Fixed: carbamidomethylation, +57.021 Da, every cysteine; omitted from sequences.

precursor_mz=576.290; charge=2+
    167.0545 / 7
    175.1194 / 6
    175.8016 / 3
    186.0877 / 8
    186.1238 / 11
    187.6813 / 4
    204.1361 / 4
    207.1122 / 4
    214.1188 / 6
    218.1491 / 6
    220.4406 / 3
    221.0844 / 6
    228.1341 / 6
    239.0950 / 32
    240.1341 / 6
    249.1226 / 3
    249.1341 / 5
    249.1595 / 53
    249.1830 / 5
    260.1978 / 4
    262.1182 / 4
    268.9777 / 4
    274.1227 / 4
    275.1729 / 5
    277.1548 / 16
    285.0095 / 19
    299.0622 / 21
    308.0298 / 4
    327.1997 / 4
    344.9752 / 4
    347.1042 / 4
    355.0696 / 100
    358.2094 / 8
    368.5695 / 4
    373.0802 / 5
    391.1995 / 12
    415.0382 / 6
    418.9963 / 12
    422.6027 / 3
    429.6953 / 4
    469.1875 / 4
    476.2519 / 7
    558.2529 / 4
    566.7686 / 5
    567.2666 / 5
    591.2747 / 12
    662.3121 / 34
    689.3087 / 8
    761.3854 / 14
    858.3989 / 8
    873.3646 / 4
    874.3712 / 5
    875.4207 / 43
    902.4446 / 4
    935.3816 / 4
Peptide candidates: {"YLNVADNSGAK": "99%"}
Bond coverage: 7 of 10 | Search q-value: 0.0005 | Organism: Aquifex aeolicus | Measured neutral mass: 1150.565 Da | Order not fixed by the main ion series: Y1-L2, N7-S8, A10-K11
Peak assignments: 218.1491 y2+ | 249.1595 a2+ | 275.1729 y3+ | 277.1548 b2+ | 391.1995 b3+ | 429.6953 y9-NH3++ | 476.2519 y5+ | 591.2747 y6+ | 662.3121 y7+ | 761.3854 y8+ | 858.3989 y9-NH3+ | 875.4207 y9+

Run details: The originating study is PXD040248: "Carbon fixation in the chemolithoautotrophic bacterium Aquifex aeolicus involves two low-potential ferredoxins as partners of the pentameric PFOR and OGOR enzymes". The sample under study is from Aquifex aeolicus. Digestion of the proteins employed trypsin. Instrument and fragmentation method: Q Exactive, HCD.